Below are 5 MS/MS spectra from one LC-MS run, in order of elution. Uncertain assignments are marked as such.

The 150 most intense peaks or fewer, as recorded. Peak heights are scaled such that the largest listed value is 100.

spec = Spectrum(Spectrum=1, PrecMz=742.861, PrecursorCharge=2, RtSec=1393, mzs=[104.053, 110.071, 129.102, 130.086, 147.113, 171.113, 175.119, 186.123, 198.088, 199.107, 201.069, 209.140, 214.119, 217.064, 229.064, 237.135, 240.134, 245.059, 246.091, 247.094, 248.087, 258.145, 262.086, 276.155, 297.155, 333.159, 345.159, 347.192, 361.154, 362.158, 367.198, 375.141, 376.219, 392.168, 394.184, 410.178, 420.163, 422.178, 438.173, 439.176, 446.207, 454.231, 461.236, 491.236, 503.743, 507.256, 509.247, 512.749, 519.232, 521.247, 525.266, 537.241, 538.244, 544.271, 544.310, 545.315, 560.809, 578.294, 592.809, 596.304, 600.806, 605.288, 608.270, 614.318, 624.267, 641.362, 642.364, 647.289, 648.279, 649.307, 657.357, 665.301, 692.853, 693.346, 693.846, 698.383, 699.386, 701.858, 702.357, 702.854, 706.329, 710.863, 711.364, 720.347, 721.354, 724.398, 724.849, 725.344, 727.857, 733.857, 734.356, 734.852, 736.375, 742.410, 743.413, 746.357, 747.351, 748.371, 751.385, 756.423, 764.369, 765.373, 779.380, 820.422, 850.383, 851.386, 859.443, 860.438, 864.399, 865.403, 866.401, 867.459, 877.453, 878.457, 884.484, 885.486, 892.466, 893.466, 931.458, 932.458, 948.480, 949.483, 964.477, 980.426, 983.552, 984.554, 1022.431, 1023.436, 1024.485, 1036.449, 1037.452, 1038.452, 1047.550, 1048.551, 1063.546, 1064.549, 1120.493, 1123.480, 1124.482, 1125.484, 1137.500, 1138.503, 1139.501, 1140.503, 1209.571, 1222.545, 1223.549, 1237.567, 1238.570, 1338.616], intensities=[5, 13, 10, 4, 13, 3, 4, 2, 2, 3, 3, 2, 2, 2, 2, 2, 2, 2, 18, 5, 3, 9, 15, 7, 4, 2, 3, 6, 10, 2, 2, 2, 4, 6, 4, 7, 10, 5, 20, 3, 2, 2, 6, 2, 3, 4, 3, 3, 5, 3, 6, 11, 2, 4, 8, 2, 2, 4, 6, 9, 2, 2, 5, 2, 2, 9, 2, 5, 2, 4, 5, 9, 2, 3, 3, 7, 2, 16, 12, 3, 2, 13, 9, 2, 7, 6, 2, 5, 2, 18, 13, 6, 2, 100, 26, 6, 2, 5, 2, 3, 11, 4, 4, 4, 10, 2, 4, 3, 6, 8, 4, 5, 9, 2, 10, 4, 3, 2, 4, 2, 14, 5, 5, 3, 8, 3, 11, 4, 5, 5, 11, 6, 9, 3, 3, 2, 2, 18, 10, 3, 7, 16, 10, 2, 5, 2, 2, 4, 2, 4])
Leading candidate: [+42.0106]-SGNHVQVIM[+15.9949]NAEK
Confidence: 85%
Competing matches: none
Ions assigned:
438.173  b4
733.857  parent-H2O++
948.480  y8
710.863  parent-CH4SO++
110.071  imm(H)
147.113  y1
734.356  parent-H2O++ isotope
764.369  b7
537.241  b5
420.163  b4-H2O
884.484  y8-CH4SO
129.102  y1-H2O
665.301  b6
877.453  b8
711.364  parent-CH4SO++ isotope
1047.550  y9
258.145  y2-H2O
983.552  y9-CH4SO
410.178  a4
721.354  y6
276.155  y2
461.236  y4
746.357  b7-H2O
734.852  parent-H2O++ 2nd isotope
592.809  y10++
347.192  y3
949.483  y8 isotope
519.232  b5-H2O
608.270  y5
657.357  y6-CH4SO
1024.485  b9
104.053  imm(M)
647.289  b6-H2O
1209.571  b11
859.443  b8-H2O
885.486  y8-CH4SO isotope
544.271  y5-CH4SO
820.422  y7
765.373  b7 isotope
130.086  y1-NH3
931.458  y8-NH3
1338.616  b12
984.554  y9-CH4SO isotope
756.423  y7-CH4SO
509.247  a5
1048.551  y9 isotope
439.176  b4 isotope
512.749  b9++
503.743  b9-H2O++
605.288  b11++
878.457  b8 isotope
648.279  b6-NH3
932.458  y8-NH3 isotope
560.809  y10-CH4SO++
538.244  b5 isotope
736.375  a7
446.207  int IM[+15.9949]NA

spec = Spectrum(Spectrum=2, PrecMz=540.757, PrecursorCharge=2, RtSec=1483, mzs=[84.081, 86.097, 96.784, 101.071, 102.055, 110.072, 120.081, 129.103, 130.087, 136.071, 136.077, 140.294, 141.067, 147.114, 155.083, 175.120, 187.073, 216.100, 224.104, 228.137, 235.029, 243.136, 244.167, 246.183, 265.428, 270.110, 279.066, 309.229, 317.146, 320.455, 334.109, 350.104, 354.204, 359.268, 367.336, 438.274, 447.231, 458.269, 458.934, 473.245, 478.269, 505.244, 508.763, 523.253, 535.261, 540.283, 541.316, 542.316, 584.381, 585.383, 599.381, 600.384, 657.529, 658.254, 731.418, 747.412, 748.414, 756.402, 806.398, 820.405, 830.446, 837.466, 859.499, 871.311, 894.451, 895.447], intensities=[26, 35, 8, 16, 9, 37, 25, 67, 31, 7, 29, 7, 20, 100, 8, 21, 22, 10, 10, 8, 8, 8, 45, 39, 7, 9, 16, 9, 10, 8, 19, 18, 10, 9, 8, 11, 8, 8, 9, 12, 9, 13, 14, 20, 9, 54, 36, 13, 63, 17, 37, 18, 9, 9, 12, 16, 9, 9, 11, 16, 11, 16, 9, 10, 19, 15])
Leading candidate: ADM[+15.9949]M[+31.9898]PQLVK
Confidence: 90%
Competing matches: none
Ions assigned:
147.114  y1
129.103  y1-H2O
584.381  y5
244.167  y4++
246.183  y2
86.097  imm(L/I)
130.087  y1-NH3
84.081  imm(K-NH3)
187.073  b2
894.451  y7
334.109  b3
585.383  y5 isotope
101.071  imm(Q)
747.412  y6
895.447  y7 isotope
508.763  parent-CH4SO++
505.244  y8++
473.245  y8-CH4SO++
438.274  int PQLV
830.446  y7-CH4SO
658.254  b6-CH4SO
359.268  y3
748.414  y6 isotope
270.110  b3-CH4SO

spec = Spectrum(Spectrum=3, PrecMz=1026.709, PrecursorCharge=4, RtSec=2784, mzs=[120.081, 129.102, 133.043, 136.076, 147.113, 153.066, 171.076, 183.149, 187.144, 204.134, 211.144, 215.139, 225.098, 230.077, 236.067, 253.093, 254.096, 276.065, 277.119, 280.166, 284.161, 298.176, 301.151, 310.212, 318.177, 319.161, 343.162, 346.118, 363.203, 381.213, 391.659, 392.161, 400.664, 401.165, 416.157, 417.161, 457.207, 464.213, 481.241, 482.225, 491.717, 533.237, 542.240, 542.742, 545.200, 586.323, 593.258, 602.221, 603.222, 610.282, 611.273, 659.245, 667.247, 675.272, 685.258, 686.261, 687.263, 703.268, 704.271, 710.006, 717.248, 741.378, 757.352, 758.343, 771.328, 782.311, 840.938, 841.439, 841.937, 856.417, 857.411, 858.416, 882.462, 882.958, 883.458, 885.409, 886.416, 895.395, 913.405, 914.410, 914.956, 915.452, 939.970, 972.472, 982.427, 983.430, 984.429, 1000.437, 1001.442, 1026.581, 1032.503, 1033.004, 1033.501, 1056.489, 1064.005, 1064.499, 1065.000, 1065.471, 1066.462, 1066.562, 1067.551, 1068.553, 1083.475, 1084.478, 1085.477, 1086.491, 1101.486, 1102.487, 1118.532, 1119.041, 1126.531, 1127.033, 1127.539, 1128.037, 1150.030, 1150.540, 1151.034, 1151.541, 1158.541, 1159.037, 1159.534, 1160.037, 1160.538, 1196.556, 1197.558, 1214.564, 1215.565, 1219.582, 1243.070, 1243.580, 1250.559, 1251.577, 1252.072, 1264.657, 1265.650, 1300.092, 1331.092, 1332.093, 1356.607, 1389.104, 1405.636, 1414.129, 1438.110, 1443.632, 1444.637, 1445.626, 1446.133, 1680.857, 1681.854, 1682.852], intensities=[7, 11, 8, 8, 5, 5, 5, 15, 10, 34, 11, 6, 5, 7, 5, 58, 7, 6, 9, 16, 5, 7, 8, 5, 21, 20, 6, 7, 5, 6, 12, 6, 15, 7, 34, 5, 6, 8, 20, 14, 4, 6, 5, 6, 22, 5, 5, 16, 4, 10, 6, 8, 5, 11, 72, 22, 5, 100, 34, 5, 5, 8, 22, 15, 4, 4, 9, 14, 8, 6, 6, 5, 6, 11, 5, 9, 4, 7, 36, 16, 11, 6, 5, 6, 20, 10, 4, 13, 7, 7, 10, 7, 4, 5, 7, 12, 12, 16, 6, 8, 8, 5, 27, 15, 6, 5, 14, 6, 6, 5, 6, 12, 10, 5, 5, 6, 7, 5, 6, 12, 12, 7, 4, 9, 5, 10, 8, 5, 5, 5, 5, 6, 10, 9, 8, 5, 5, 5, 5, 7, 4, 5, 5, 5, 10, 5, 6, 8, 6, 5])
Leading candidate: DHYEGTPLSTLNDC[+57.0215]GQGNW[+31.9898]DMPYRPTPLVFEYNGK
Confidence: 45%
Competing matches: DHYEGTPLSTLNDC[+57.0215]GQGNWDM[+31.9898]PYRPTPLVFEYNGK (confidence 40%)
Localization is not certain.
Ions assigned under the best match:
703.268  b6
685.258  b6-H2O
253.093  b2
913.405  b8
204.134  y2
416.157  b3
704.271  b6 isotope
1083.475  b28+++
686.261  b6-H2O isotope
545.200  b4
757.352  y6
318.177  y3
481.241  y4
982.427  b9-H2O
914.410  b8 isotope
602.221  b5
280.166  int PLS-H2O
400.664  b7++
183.149  int PL-CO
841.439  y14++ isotope
1101.486  b10
1000.437  b9
391.659  b7-H2O++
1064.499  y17-H2O++ isotope
1159.037  y19++ isotope
1065.000  y17-H2O++ 2nd isotope
1159.534  y19++ 2nd isotope
675.272  a6
211.144  int PL
129.102  y1-H2O
983.430  b9-H2O isotope
1214.564  b11
187.144  int TL-CO
610.282  y5
277.119  int FE
885.409  a8
1196.556  b11-H2O
1264.657  y11
840.938  y14++
1265.650  y11 isotope
841.937  y14++ 2nd isotope
464.213  y4-NH3
301.151  y3-NH3
133.043  imm(C(cam))
136.076  imm(Y)
1066.562  y9
1215.565  b11 isotope
1151.034  y19-NH3++ 2nd isotope
1160.037  y19++ 3rd isotope
254.096  b2 isotope
1064.005  y17-H2O++
298.176  int PLS
1001.442  b9 isotope
230.077  int ND
346.118  int C[+57.0215]GQ
401.165  b7++ isotope
120.081  imm(F)
895.395  b8-H2O
856.417  y7
276.065  int DC[+57.0215]
215.139  int TL
542.742  b10-H2O++ isotope
1102.487  b10 isotope
1158.541  y19++
392.161  int MPY
343.162  int LND
1150.540  y19-NH3++ isotope
457.207  b8++
147.113  y1
1197.558  b11-H2O isotope
1151.541  y19-NH3++ 3rd isotope
586.323  int PLVFE
542.240  b10-H2O++
593.258  y5-NH3
310.212  int PLV
1331.092  y22++
1443.632  b13
417.161  b3 isotope
225.098  a2
687.263  b6-H2O 2nd isotope
1150.030  y19-NH3++
984.429  b9-H2O 2nd isotope
782.311  b7-H2O
491.717  b9-H2O++
603.222  b5 isotope
886.416  a8 isotope

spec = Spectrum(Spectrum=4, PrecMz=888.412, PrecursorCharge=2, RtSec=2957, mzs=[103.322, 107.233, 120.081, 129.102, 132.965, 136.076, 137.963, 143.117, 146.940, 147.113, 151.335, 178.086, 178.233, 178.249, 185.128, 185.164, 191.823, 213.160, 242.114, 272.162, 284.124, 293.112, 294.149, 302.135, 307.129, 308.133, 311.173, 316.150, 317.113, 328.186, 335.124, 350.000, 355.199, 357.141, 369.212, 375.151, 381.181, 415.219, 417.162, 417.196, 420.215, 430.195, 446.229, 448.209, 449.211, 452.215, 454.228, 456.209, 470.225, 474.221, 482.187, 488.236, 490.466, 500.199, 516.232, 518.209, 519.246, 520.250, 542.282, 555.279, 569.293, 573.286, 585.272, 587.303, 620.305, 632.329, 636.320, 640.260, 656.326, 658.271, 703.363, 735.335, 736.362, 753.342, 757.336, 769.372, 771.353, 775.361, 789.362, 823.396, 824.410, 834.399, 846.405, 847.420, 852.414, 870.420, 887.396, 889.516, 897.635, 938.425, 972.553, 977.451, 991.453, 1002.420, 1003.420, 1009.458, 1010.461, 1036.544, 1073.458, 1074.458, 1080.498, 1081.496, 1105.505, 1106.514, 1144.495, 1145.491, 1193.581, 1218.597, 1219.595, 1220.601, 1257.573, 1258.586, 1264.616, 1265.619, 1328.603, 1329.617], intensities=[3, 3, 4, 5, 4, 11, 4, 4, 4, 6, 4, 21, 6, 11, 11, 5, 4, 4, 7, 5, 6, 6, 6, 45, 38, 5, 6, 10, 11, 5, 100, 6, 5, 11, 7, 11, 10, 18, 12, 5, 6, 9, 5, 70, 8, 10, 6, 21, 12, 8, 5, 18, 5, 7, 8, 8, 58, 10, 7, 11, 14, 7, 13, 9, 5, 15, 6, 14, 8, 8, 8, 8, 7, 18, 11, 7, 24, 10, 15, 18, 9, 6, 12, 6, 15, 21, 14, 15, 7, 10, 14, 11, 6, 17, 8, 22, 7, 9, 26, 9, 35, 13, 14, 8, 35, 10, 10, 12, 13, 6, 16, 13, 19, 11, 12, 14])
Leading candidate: [+42.0106]-YEIALAADSTNGFSM[+15.9949]K
Confidence: 85%
Competing matches: none
Ions assigned:
335.124  b2
448.209  b3
519.246  b4
307.129  a2
1080.498  y11-CH4SO
1144.495  y11
1073.458  y10
1009.458  y10-CH4SO
178.086  a1
1264.616  y13-CH4SO
823.396  y8-CH4SO
1002.420  y9
1257.573  y12
632.329  b5
1258.586  y12 isotope
1081.496  y11-CH4SO isotope
585.272  y5
136.076  imm(Y)
375.151  int ADST
317.113  b2-H2O
1265.619  y13-CH4SO isotope
520.250  b4 isotope
381.181  y3
1193.581  y12-CH4SO
1145.491  y11 isotope
938.425  y9-CH4SO
430.195  b3-H2O
1074.458  y10 isotope
703.363  b6
449.211  b3 isotope
1003.420  y9 isotope
736.362  y7-CH4SO
1010.461  y10-CH4SO isotope
147.113  y1
420.215  a3
294.149  y2
308.133  a2 isotope
129.102  y1-H2O
120.081  imm(F)

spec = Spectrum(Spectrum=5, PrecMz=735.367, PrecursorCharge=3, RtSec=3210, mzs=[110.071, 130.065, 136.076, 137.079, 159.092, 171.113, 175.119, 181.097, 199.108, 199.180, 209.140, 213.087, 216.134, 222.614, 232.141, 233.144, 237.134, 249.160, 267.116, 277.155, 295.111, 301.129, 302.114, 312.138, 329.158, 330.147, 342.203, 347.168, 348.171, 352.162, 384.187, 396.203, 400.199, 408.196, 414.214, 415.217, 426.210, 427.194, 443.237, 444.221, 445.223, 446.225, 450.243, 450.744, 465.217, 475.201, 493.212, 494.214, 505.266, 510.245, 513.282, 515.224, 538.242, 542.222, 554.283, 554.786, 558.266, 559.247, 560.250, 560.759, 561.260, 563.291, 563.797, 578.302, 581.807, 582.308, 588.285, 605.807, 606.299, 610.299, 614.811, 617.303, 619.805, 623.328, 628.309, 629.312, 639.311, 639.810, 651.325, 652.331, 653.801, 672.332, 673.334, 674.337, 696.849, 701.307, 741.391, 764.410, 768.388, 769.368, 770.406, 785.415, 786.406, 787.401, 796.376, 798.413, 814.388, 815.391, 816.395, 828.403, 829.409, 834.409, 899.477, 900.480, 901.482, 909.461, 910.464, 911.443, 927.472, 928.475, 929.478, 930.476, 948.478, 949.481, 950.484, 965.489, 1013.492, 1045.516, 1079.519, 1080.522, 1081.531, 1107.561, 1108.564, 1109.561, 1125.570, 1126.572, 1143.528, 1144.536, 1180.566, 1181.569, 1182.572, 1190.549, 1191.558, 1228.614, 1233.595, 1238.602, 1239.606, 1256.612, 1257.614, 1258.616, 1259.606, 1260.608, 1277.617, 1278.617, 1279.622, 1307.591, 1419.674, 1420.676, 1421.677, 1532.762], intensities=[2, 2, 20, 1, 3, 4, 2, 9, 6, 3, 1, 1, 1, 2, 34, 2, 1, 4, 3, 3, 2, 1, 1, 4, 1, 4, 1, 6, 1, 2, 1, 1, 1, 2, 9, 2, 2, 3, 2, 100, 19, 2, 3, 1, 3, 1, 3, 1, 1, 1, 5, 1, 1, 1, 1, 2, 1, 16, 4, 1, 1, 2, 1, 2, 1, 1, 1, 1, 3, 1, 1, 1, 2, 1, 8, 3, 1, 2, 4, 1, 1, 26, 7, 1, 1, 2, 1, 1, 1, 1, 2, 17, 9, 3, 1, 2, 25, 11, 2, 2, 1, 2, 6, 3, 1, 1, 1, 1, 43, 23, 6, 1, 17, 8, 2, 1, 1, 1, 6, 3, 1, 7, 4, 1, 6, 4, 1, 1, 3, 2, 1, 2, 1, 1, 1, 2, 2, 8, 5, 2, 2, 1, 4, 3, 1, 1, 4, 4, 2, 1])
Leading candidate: LYHVDWIPTMYLIDPN[+0.9840]GR
Confidence: 99%
Competing matches: none
Ions assigned:
444.221  y4
927.472  b7
232.141  y2
672.332  y6
814.388  b6
928.475  b7 isotope
136.076  imm(Y)
445.223  y4 isotope
785.415  y7
948.478  y8
559.247  y5
815.391  b6 isotope
181.097  int PT-H2O
414.214  b3
628.309  b5
949.481  y8 isotope
1256.612  b10
1107.561  b9-H2O
673.334  y6 isotope
347.168  y3
1079.519  y9
899.477  a7
199.108  int PT
1125.570  b9
929.478  b7 2nd isotope
1257.614  b10 isotope
513.282  b4
1419.674  b11
249.160  a2
1108.564  b9-H2O isotope
560.250  y5 isotope
171.113  int PT-CO
1277.617  y11
1126.572  b9 isotope
312.138  int PTM-H2O
330.147  int PTM
1420.676  b11 isotope
1180.566  y10
493.212  int PTMY
277.155  b2
900.480  a7 isotope
1080.522  y9 isotope
629.312  b5 isotope
1278.617  y11 isotope
427.194  y4-NH3
606.299  int PTMYL
267.116  int MY-CO
159.092  imm(W)
816.395  b6 2nd isotope
1181.569  y10 isotope
1238.602  b10-H2O
222.614  y4++
352.162  int HVD
233.144  y2 isotope
426.210  y4-H2O
1258.616  b10 2nd isotope
295.111  int MY
1239.606  b10-H2O isotope
408.196  int MYL
950.484  y8 2nd isotope
1421.677  b11 2nd isotope
110.071  imm(H)
446.225  y4 2nd isotope
619.805  b10-H2O++
639.810  y11++ isotope
415.217  b3 isotope
175.119  y1
563.291  b9++
674.337  y6 2nd isotope
538.242  int HVDW
1109.561  b9-H2O 2nd isotope
137.079  imm(Y) isotope
1081.531  y9 2nd isotope
909.461  b7-H2O
329.158  y3-H2O
1279.622  y11 2nd isotope
515.224  int YHVD
639.311  y11++
901.482  a7 2nd isotope
348.171  y3 isotope
342.203  int LID
930.476  b7 3rd isotope
302.114  int DW
610.299  b5-H2O
1532.762  b12
237.134  int HV
910.464  b7-H2O isotope
494.214  int PTMY isotope
1228.614  a10
796.376  b6-H2O
563.797  b9++ isotope
396.203  b3-H2O
542.222  y5-NH3
301.129  int YH
505.266  int YLID
400.199  int YHV
213.087  int DP
1182.572  y10 2nd isotope
554.283  b9-H2O++
209.140  int HV-CO
768.388  y7-NH3

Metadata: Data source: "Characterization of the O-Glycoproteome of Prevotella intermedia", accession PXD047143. Species sampled: Prevotella intermedia ATCC 25611 = DSM 20706. Recorded for this sample: strain: ATCC 25611. Digestion: trypsin. Data acquired on Orbitrap Fusion Lumos.